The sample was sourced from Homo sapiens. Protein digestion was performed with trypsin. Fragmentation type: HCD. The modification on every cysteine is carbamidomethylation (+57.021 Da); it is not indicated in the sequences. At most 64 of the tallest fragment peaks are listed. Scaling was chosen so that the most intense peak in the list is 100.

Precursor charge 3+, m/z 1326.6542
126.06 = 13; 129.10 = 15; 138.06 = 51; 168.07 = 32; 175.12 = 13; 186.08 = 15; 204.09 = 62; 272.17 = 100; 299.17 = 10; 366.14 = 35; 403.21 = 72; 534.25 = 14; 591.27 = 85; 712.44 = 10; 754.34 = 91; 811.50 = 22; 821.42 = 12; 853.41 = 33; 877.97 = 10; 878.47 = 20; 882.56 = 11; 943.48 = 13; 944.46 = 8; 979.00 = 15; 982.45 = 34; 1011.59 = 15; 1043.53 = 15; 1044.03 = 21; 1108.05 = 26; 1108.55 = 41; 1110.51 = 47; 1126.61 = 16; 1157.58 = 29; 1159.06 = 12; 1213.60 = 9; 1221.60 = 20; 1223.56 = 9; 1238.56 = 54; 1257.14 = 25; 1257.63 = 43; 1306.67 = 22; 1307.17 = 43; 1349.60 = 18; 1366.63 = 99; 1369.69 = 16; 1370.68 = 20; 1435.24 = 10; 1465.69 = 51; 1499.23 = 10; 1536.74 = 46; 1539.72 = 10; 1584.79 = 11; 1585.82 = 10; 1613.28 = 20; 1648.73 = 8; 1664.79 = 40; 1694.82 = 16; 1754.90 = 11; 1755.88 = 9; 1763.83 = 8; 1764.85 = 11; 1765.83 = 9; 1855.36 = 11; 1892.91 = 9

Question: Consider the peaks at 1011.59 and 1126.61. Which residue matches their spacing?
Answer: The distance between the peaks is 115.02, which fits the residue mass of aspartate (D), 115.03.

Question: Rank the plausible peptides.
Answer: {"LKDINKVAEDLESEGLMAEEVQAVQQQEVYGMMPR": "near certain, 99%"}

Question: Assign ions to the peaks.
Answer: 175.12 y1, 272.17 y2, 299.17 VQA internal, 403.21 y3, 534.25 y4, 591.27 y5, 712.44 b6, 754.34 y6, 811.50 b7, 821.42 b15(2+), 853.41 y7, 877.97 b16(2+), 943.48 b17(2+), 979.00 b18(2+), 982.45 y8, 1011.59 b9, 1043.53 b19(2+), 1044.03 b19(2+) isotope, 1108.05 b20(2+), 1108.55 b20(2+) isotope, 1110.51 y9, 1126.61 b10, 1157.58 b21(2+), 1221.60 b22(2+), 1238.56 y10, 1257.14 b23(2+), 1257.63 b23(2+) isotope, 1306.67 b24(2+), 1307.17 b24(2+) isotope, 1349.60 y11-NH3, 1366.63 y11, 1370.68 b25(2+), 1465.69 y12, 1536.74 y13, 1539.72 y27-H2O(2+), 1664.79 y14, 1754.90 b16, 1892.91 y16